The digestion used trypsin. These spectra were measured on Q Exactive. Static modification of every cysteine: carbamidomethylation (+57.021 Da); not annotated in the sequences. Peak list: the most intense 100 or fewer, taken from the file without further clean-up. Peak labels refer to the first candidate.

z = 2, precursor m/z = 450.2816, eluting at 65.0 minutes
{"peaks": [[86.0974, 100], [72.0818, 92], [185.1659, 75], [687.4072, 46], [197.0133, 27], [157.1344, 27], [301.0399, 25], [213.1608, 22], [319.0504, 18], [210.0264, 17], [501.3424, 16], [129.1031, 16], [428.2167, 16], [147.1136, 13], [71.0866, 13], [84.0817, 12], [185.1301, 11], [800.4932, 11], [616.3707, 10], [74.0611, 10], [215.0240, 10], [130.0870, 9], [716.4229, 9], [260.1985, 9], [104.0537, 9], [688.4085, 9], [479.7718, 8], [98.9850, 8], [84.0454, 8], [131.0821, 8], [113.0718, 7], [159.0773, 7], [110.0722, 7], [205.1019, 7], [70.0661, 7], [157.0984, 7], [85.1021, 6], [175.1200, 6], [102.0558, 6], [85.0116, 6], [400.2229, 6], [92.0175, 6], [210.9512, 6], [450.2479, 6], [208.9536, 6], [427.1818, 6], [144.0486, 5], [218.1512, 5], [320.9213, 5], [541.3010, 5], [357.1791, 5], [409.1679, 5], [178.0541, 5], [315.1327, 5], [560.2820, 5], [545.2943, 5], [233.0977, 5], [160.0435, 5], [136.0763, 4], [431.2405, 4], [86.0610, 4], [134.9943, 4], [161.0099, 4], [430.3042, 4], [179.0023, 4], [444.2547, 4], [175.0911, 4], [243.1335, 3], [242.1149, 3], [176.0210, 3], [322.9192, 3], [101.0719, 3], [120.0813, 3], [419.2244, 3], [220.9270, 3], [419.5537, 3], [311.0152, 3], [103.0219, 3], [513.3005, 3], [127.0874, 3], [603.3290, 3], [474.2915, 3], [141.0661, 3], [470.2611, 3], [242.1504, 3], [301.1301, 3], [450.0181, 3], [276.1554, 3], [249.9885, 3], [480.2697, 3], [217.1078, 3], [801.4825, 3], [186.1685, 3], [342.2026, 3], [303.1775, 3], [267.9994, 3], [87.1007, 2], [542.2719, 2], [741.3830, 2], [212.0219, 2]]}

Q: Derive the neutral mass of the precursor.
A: M = (m/z − 1.00728) × 2 = 898.549 Da.

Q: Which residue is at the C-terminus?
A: Lysine, K.

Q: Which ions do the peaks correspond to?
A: 72.0818 is imm(V); 84.0817 is imm(K-NH3); 86.0974 is imm(L/I); 87.1007 is imm(L/I) M+1; 129.1031 is y1-H2O; 130.0870 is y1-NH3; 147.1136 is y1; 157.1344 is LA-CO internal; 185.1301 is LA internal; 185.1659 is a2; 186.1685 is a2 M+1; 213.1608 is b2; 242.1504 is AGL internal; 260.1985 is y2; 315.1327 is ADAG internal; 357.1791 is DAGL internal; 430.3042 is y4; 470.2611 is b5; 501.3424 is y5; 616.3707 is y6; 687.4072 is y7; 688.4085 is y7 M+1; 800.4932 is y8

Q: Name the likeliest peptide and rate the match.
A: VLADAGLIK [0.99]

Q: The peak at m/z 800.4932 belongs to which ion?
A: The ion y8 gives the peak at m/z 800.4932; it corresponds to the last 8 residues (LADAGLIK), charge 1+.

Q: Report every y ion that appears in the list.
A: y1, y2, y4, y5, y6, y7 and y8.

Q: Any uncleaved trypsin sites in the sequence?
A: Missed sites: 0.